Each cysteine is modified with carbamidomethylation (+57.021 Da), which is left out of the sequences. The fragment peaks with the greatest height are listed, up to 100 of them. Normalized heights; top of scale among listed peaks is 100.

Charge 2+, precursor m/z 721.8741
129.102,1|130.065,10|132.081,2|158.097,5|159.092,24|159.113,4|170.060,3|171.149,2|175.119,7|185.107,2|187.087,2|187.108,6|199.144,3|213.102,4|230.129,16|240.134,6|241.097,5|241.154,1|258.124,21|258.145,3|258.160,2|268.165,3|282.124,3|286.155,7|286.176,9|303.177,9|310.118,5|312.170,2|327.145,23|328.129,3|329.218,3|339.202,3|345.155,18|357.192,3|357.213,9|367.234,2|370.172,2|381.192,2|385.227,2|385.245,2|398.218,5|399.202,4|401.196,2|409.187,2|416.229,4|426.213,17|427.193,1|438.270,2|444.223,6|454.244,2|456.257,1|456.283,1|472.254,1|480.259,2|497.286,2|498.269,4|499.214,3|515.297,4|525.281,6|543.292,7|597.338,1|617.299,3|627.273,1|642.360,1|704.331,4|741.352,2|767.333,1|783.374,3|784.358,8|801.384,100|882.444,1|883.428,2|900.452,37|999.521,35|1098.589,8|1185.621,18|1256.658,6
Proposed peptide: WASVVVPSGQEQR [confident]
Modifications: none | Calculated mass: 1441.7314 Da | Intensity explained: 81%
Assignments: imm(W) at 159.09 | internal SV-CO at 159.11 | internal VV-CO at 171.15 | y1+ at 175.12 | internal SV at 187.11 | internal VV at 199.14 | a2+ at 230.13 | internal ASV-H2O at 240.13 | b2+ at 258.12 | internal ASV at 258.15 | internal SVV-H2O at 268.17 | internal SVV at 286.18 | y2+ at 303.18 | b3-H2O+ at 327.15 | b3+ at 345.16 | internal ASVV at 357.21 | internal PSGQ at 370.17 | internal SVVV at 385.25 | y7++ at 401.20 | a4+ at 416.23 | b4-H2O+ at 426.21 | b4+ at 444.22 | internal PSGQE at 499.21 | a5+ at 515.30 | b5-H2O+ at 525.28 | b5+ at 543.29 | y5+ at 617.30 | internal PSGQEQ at 627.27 | b6+ at 642.36 | y6+ at 704.33 | y7-H2O+ at 783.37 | y7-NH3+ at 784.36 | y7+ at 801.38 | y8-H2O+ at 882.44 | y8-NH3+ at 883.43 | y8+ at 900.45 | y9+ at 999.52 | y10+ at 1098.59 | y11+ at 1185.62 | y12+ at 1256.66

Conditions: Organism(s): Homo sapiens. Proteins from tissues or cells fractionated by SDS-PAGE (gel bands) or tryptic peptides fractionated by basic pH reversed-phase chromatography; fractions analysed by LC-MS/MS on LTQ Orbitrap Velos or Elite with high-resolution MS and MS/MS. Experimental condition: clinical group: histologically normal; time: adult; material: rectum; extract: basic reversed-phase peptide fractionation; method: basic reversed-phase fractionation, LTQ Orbitrap Elite; fraction: 16. Fragmentation: HCD.